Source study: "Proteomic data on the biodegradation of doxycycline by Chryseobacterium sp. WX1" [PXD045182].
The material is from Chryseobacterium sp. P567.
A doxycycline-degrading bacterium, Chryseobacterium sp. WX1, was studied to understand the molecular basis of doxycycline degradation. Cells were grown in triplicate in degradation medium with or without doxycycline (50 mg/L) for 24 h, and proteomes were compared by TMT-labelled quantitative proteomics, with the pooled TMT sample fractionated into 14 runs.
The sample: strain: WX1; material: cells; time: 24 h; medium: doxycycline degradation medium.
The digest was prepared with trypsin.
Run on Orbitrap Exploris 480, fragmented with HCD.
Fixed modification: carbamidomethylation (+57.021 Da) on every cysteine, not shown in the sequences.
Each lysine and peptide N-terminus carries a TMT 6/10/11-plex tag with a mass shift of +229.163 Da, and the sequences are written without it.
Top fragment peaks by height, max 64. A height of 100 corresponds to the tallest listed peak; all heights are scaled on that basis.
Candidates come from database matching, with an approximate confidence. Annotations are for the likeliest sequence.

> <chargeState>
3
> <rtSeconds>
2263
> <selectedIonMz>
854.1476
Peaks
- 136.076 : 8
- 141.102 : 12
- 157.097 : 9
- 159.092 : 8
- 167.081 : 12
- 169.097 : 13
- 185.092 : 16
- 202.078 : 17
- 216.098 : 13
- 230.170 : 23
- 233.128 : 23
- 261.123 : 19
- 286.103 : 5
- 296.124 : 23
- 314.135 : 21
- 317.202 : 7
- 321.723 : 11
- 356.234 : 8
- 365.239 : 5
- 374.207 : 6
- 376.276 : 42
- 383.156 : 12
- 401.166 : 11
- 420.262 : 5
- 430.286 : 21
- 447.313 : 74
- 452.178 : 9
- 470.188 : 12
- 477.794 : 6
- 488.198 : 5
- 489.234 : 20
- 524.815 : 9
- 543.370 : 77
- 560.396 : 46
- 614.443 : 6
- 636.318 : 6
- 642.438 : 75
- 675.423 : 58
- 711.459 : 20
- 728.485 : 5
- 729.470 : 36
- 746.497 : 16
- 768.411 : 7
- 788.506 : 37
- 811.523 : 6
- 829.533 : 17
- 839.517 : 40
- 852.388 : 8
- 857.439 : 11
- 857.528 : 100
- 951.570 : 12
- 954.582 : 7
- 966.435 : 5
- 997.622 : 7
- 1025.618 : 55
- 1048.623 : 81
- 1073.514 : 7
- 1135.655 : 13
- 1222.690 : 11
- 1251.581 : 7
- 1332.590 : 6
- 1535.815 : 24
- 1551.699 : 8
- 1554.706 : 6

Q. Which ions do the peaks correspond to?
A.
- y1 +K, 376.276
- y2 +A, 447.313
- y3 +I, 560.396
- y4 +D, 675.423
- y5 +L, 788.506
- y6 +Y, 951.570
- y7 +P, 1048.623
- y7^2, 524.815
- y8 +S, 1135.655
- y9 +S, 1222.690
- y12 +PSE, 1535.815
- y12^2, 768.411
- b1 +S, 317.202
- b2 +I, 430.286
- b3 +L, 543.370
- b4 +V, 642.438
- b5 +S, 729.470
- b6 +Q, 857.528
- b7 +P, 954.582
- b8 +A, 1025.618
- b5-18, 711.459
- b6-18, 839.517
- a4, 614.443
- a6, 829.533
- a8, 997.622
- PA-28 internal, 141.102
- PS-28 internal, 157.097
- PS-18 internal, 167.081
- PA internal, 169.097
- PS internal, 185.092
- SQ internal, 216.098
- PY-28 internal, 233.128
- PY internal, 261.123
- PSE-18 internal, 296.124
- PSE internal, 314.135
- PYL internal, 374.207
- PSES internal, 401.166
- PSESS internal, 488.198
- PYLD internal, 489.234
- immonium Y, 136.076
- cleaved tag, 230.170

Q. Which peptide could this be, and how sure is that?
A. SILVSQPAPSESSPYLDIAK
Chance of being right: 0.99

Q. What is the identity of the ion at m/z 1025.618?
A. The m/z 1025.618 peak is b8, meaning the first 8 residues (SILVSQPA), charge 1+.

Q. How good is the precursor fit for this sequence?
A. Since the calculated m/z is 854.1473, the error works out to +0.3 ppm.